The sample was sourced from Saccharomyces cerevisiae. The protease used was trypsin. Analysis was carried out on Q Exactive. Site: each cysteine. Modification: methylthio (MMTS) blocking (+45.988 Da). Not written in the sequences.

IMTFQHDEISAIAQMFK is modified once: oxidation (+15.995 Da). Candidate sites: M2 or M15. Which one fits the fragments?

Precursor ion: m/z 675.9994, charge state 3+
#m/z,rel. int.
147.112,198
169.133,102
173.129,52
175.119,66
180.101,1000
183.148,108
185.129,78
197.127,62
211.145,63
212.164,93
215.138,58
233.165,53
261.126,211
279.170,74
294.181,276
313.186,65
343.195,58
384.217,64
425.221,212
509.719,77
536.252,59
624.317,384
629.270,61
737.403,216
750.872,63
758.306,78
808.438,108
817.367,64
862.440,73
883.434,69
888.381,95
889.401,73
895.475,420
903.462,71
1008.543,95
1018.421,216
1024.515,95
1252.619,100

y5 at 624.317, y6 at 737.403 and y8 at 895.475 can be matched with the modification on M2, but not with it on M15. Localized to M2: IM[Oxidation]TFQHDEISAIAQMFK.

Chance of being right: 99%
Interpreted peaks:
| m/z | ion |
|---|---|
| 895.48 | y8 |
| 624.32 | y5 |
| 294.18 | y2 |
| 737.40 | y6 |
| 1018.42 | b8 |
| 425.22 | y3 |
| 261.13 | b2 |
| 147.11 | y1 |
| 808.44 | y7 |
| 1252.62 | y11 |
| 1008.54 | y9 |
| 185.13 | internal AI |
| 509.72 | b8²⁺ |
| 889.40 | b7 |
| 883.43 | y15²⁺ |
| 313.19 | internal IAQ |
| 750.87 | y13-NH3²⁺ |
| 197.13 | b2-CH4SO |
| 536.25 | y4-NH3 |
| 343.20 | internal SAIA |